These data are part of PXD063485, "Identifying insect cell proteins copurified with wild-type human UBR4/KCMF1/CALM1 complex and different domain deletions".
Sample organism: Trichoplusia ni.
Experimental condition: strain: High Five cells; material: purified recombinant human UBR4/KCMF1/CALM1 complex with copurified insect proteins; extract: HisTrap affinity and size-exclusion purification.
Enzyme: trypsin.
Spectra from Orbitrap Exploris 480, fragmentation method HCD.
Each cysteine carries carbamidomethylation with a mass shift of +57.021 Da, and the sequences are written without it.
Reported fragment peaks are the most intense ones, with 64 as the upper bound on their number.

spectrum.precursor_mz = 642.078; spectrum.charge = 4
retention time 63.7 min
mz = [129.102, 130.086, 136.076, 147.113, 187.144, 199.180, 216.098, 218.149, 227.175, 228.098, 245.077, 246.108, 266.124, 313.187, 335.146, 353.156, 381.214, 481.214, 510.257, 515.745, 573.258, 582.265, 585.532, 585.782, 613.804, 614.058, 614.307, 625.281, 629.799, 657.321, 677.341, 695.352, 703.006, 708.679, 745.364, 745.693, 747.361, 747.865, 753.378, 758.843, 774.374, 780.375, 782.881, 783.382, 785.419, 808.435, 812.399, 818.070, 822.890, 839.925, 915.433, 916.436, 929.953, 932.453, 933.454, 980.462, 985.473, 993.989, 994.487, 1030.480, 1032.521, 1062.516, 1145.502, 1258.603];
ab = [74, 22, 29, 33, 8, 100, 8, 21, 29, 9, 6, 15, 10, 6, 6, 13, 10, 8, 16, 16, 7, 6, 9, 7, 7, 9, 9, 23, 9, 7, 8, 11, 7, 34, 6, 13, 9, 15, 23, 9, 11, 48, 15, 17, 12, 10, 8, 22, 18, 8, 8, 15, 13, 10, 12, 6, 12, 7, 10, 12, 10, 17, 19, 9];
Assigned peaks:
| m/z | ion |
|---|---|
| 147.113 | y1 +K |
| 218.149 | y2 +A |
| 381.214 | y3 +Y |
| 510.257 | y4 +E |
| 625.281 | y5 +D |
| 753.378 | y6 +K |
| 916.436 | y7 +Y |
| 1030.480 | y8 +N |
| 515.745 | y8 2+ |
| 1145.502 | y9 +D |
| 573.258 | y9 2+ |
| 1258.603 | y10 +I |
| 629.799 | y10 2+ |
| 758.843 | y12 2+ +EE |
| 822.890 | y13 2+ +K |
| 929.953 | y15 2+ +TI |
| 993.989 | y16 2+ +Q |
| 1062.516 | y17 2+ +H |
| 708.679 | y17 3+ |
| 780.375 | y19 3+ +SQ |
| 585.532 | y19 4+ |
| 818.070 | y20 3+ +L |
| 613.804 | y20 4+ |
| 227.175 | b2 +LL |
| 808.435 | b7 |
| 783.382 | b19 3+ |
| 129.102 | y1-H2O |
| 130.086 | y1-NH3 |
| 985.473 | y16-NH3 2+ |
| 199.180 | a2 |
| 216.098 | int. SQ |
| 245.077 | int. DE |
| 266.124 | int. QH |
| 335.146 | int. SQH-H2O |
| 353.156 | int. SQH |
| 481.214 | int. SQHQ |
| 136.076 | immonium Y |
| 585.782 | y19 4+ isotope |
| 614.058 | y20 4+ isotope |
| 614.307 | y20 4+ 2nd isotope |
| 994.487 | y16 2+ isotope |
Rank 1: LLSQHQTIKEEIDNYKDEYAK (confidence 0.99)
Modifications: none; Elemental formula: C113H177N29O39; Calculated mass: 2564.2758 Da; Matched intensity: 78%; Source protein: Spectrin beta chain (LOC113495669, A0A7E5VQ84); Location: 1097-1117; Precursor neutral mass: 2564.283 Da